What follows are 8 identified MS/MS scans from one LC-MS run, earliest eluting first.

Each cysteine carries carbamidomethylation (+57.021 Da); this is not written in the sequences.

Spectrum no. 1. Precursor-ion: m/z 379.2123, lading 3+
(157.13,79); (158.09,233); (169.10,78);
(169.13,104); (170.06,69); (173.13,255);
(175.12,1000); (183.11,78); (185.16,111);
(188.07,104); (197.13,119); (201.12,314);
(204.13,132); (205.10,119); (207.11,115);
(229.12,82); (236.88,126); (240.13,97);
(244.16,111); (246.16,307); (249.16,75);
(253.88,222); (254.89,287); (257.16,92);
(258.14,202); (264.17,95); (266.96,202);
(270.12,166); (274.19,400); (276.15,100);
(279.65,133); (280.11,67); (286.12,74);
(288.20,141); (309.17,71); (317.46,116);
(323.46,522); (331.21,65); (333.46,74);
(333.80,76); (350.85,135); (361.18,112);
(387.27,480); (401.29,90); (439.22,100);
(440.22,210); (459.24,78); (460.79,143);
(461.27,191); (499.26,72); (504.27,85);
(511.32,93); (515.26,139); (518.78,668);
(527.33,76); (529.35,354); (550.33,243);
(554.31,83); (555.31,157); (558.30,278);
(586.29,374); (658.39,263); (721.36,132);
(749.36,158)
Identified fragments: 175.12 is y_1+, 518.78 is y_9++, 387.27 is y_3+, 274.19 is y_2+, 586.29 is b_6+, 558.30 is a_6+, 550.33 is y_4+, 158.09 is y_1-NH3+, 440.22 is b_4-H2O+, 461.27 is y_8++, 749.36 is b_7+, 515.26 is b_5+, 721.36 is a_7+, 257.16 is y_2-NH3+
Best match: VDRSGAYIVR
Probability: 99%

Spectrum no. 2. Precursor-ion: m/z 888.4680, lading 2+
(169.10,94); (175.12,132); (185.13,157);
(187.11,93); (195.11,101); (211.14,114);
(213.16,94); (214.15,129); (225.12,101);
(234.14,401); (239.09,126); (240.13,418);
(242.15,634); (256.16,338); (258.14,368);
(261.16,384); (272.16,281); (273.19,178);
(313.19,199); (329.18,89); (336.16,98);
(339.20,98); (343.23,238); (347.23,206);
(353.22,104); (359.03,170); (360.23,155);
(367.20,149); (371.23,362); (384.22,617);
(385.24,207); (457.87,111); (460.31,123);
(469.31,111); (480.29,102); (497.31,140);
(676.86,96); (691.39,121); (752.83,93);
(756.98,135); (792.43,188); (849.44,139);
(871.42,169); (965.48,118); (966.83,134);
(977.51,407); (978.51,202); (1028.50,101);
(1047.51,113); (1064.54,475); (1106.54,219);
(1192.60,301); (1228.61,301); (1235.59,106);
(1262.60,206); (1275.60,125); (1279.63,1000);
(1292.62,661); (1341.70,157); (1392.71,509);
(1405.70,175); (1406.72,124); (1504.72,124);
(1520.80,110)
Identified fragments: 1292.62 is y_11+, 240.13 is b_3-H2O+, 977.51 is y_8+, 261.16 is y_2+, 258.14 is b_3+, 371.23 is b_4+, 1228.61 is y_11-CH4SO+, 272.16 is internal-SAL, 343.23 is a_4+, 1106.54 is y_9+, 385.24 is internal-SALL, 1405.70 is y_12+, 1341.70 is y_12-CH4SO+, 360.23 is y_3+, 849.44 is y_7+, 1275.60 is y_11-NH3+, 1235.59 is y_10+, 353.22 is b_4-H2O+, 169.10 is b_2-H2O+, 187.11 is b_2+
Best match: VSALLGEEQTQM[Oxidation]LVNK
Probability: 99%

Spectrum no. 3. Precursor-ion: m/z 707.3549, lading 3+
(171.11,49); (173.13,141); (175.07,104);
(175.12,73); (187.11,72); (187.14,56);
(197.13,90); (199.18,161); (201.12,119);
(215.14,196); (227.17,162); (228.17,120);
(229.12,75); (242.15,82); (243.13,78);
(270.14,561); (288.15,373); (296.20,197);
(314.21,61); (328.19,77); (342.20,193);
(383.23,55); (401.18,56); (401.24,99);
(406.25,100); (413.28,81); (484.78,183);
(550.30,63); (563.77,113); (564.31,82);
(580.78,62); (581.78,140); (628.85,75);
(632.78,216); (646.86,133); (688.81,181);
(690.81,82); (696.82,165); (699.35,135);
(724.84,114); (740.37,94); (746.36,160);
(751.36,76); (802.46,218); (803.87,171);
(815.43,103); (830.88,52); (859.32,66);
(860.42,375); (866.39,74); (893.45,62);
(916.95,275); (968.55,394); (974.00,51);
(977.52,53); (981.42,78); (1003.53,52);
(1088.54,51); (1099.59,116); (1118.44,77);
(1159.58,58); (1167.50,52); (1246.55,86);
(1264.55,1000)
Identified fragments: 1264.55 is y_10+, 270.14 is b_3-H2O+, 860.42 is y_14++, 288.15 is b_3+, 916.95 is y_15++, 632.78 is y_10++, 296.20 is internal-SIL-H2O, 342.20 is internal-LLD, 803.87 is y_13++, 696.82 is y_11++, 227.17 is internal-IL, 199.18 is internal-IL-CO, 746.36 is y_12++, 173.13 is internal-SI-CO, 228.17 is internal-VK, 201.12 is internal-SI, 175.07 is b_2+, 406.25 is y_3+, 401.24 is b_4+, 1246.55 is y_10-H2O+, 981.42 is y_8+, 328.19 is internal-LDV, 751.36 is y_6+, 229.12 is internal-LD, 866.39 is y_7+, 314.21 is internal-SIL, 383.23 is b_4-H2O+, 1167.50 is y_9+
Best match: SSILLDVKPWDDETDMKK
Probability: 99%

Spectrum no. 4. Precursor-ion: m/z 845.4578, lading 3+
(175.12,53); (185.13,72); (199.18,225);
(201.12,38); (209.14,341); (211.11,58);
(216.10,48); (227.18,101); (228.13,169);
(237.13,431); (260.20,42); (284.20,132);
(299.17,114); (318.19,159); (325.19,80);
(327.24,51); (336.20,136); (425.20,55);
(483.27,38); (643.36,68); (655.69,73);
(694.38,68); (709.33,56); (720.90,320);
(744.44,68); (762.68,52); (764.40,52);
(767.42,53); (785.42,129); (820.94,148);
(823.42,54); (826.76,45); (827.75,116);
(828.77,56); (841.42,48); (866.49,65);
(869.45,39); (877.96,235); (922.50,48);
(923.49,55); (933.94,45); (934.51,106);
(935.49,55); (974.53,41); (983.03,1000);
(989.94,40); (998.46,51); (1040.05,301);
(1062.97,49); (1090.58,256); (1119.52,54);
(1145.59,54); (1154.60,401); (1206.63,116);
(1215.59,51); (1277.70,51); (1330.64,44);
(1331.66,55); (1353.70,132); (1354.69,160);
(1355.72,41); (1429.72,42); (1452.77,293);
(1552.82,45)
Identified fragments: 983.03 is y_19++, 1154.60 is y_23++, 720.90 is y_14++, 1040.05 is y_20++, 1090.58 is y_21++, 877.96 is y_17++, 199.18 is a_2+, 228.13 is internal-LN, 820.94 is y_16++, 284.20 is b_3+, 785.42 is y_15++, 299.17 is internal-LNA, 934.51 is y_18++, 227.18 is b_2+, 325.19 is internal-NPL, 185.13 is internal-LA, 744.44 is y_7+, 1145.59 is y_23-H2O++, 175.12 is y_1+, 216.10 is internal-TN, 1552.82 is y_15-NH3+, 869.45 is y_17-NH3++
Best match: LIGATNPLNAEPGTIRGDLAVQTGR
Probability: 99%

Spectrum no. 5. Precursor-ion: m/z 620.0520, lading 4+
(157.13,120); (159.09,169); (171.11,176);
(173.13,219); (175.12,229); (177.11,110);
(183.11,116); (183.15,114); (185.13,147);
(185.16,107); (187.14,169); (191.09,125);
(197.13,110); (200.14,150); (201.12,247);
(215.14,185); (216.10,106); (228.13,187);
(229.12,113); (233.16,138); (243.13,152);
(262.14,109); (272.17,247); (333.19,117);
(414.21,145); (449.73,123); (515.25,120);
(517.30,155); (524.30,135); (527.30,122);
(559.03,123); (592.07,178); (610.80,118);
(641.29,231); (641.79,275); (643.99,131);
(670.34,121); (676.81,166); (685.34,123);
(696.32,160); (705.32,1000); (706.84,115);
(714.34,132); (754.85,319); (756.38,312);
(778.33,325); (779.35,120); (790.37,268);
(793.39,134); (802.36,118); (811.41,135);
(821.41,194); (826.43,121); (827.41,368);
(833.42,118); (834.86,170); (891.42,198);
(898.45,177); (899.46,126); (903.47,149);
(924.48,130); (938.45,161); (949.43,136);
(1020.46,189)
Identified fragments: 705.32 is y_13++, 827.41 is b_8+, 754.85 is y_14++, 756.38 is b_7+, 641.79 is y_11++ iso1, 790.37 is y_15++, 641.29 is y_11++, 1020.46 is y_8+, 228.13 is internal-AVG, 215.14 is a_2+, 898.45 is b_9+, 676.81 is y_12++, 696.32 is y_13-H2O++, 243.13 is b_2+, 949.43 is y_7+, 685.34 is b_6+, 802.36 is y_6+, 262.14 is y_2+
Best match: IEEEIAAAAAVGAGGFAFHEHHDK
Probability: 99%

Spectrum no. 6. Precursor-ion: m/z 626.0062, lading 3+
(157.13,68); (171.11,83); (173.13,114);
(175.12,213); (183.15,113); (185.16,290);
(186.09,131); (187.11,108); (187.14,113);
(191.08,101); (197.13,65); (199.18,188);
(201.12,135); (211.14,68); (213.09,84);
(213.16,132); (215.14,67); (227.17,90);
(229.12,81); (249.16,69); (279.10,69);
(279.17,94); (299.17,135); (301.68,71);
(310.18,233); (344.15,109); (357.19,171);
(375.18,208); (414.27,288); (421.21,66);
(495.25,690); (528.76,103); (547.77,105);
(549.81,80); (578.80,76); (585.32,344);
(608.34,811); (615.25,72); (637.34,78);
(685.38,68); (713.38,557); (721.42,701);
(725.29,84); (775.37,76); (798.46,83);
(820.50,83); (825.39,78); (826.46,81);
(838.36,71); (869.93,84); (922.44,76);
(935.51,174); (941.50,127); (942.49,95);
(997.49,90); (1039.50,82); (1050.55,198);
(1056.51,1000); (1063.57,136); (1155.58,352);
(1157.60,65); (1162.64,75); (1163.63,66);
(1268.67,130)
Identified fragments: 1056.51 is b_9+, 608.34 is y_5+, 721.42 is y_6+, 495.25 is y_4+, 713.38 is b_6+, 1155.58 is b_10+, 585.32 is b_5+, 185.16 is internal-VI-CO, 310.18 is y_2+, 375.18 is b_3+, 1050.55 is y_9+, 199.18 is internal-II-CO, 935.51 is y_8+, 357.19 is b_6++, 201.12 is internal-LD-CO, 299.17 is internal-IGQ, 213.16 is internal-VI, 186.09 is internal-GQ, 1268.67 is b_11+, 183.15 is internal-PL-CO, 344.15 is internal-LDD, 528.76 is b_9++, 191.08 is a_2+, 227.17 is internal-II, 820.50 is y_7+, 171.11 is internal-IG, 798.46 is a_7+, 1039.50 is b_9-NH3+, 229.12 is internal-LD, 826.46 is b_7+, 637.34 is y_11-H2O++, 685.38 is a_6+, 211.14 is internal-PL, 1163.63 is y_10+, 421.21 is y_3-NH3+
Best match: SMRPLQLDDVIIGQYK
Probability: 99%

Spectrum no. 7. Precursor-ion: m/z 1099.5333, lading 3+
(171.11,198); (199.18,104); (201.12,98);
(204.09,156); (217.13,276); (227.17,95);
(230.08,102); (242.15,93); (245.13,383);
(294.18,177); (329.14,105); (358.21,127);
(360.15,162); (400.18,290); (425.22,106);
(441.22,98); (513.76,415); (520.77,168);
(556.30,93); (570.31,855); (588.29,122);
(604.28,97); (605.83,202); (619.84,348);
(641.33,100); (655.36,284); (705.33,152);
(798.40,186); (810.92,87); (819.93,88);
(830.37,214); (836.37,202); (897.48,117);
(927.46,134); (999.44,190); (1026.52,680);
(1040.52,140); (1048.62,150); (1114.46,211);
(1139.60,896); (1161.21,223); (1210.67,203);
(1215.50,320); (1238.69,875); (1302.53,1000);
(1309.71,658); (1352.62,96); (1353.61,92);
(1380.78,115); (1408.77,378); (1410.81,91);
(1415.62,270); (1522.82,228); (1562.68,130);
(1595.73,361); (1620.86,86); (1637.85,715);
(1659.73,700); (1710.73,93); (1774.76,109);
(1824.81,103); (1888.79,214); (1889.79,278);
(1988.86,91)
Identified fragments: 1302.53 is y_10+, 1139.60 is b_10+, 1238.69 is b_11+, 570.31 is b_10++, 1637.85 is b_15+, 1659.73 is y_13+, 1026.52 is b_9+, 1309.71 is b_12+, 513.76 is b_9++, 245.13 is internal-PF, 1408.77 is b_13+, 619.84 is b_11++, 1215.50 is y_9+, 400.18 is internal-AVND, 655.36 is b_12++, 1889.79 is y_15+ iso1, 217.13 is internal-PF-CO, 1415.62 is y_11+, 1522.82 is b_14+, 830.37 is y_13++, 1888.79 is y_15+, 1114.46 is y_8+, 836.37 is y_6+, 171.11 is b_2+, 999.44 is y_7+, 798.40 is b_7+, 294.18 is y_2+, 360.15 is internal-DPF, 705.33 is y_5+, 1562.68 is y_12+, 358.21 is internal-PFI, 897.48 is b_8+, 1380.78 is a_13+, 1774.76 is y_14+, 329.14 is internal-VND, 1824.81 is y_15-CH4SO+, 230.08 is internal-ND, 641.33 is y_5-CH4SO+, 201.12 is internal-IS, 441.22 is y_3+, 604.28 is y_4+, 242.15 is internal-LQ, 810.92 is b_15-NH3++
Best match: VALQRDDVELVAVNDPFISTDYMTYM[Oxidation]FK
Probability: 95%

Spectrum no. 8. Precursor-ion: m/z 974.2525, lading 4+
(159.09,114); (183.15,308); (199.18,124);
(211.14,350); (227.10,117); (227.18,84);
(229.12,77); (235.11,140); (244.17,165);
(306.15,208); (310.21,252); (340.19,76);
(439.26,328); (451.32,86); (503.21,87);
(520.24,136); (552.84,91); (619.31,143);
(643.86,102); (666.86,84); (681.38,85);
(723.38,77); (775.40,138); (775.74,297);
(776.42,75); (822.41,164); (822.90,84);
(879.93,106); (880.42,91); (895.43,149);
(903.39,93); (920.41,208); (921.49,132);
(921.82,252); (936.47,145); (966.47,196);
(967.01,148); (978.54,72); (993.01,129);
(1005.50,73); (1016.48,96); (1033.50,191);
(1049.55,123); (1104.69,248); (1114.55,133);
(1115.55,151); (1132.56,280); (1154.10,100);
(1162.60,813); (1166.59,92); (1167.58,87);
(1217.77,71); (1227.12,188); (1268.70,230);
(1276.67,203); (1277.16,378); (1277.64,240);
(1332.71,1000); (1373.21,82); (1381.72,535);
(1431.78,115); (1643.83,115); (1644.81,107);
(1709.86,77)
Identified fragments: 1162.60 is y_20++, 1381.72 is y_24++, 1277.16 is y_22++ iso1, 439.26 is internal-PIVE, 775.74 is y_20+++ iso1, 1132.56 is b_11+, 921.82 is y_24+++ iso1, 310.21 is internal-LVP, 306.15 is b_3+, 920.41 is b_9+, 1276.67 is y_22++, 1033.50 is b_10+, 1227.12 is y_21++, 822.41 is y_14++, 1115.55 is b_11-NH3+, 936.47 is y_16++, 235.11 is b_2+, 775.40 is y_20+++, 1114.55 is b_11-H2O+, 921.49 is y_24+++, 993.01 is y_17++, 1049.55 is y_18++, 1643.83 is y_14+, 879.93 is y_15++, 1016.48 is b_10-NH3+, 903.39 is b_9-NH3+, 681.38 is internal-PEILLD, 1373.21 is y_24-NH3++, 340.19 is internal-PEI, 1005.50 is a_10+, 978.54 is y_8+
Best match: YAAISQDNGLVPIVEPEILLDGEHNIDRTFEVAQK
Probability: 90%

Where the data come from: Derived from Nicotiana benthamiana. Experimental condition: material: leaf; treatment: AZD-8055 (TOR inhibitor); dose: 10 µM. The proteins underwent trypsin digestion. The spectra come from Q Exactive, and fragmentation was by HCD.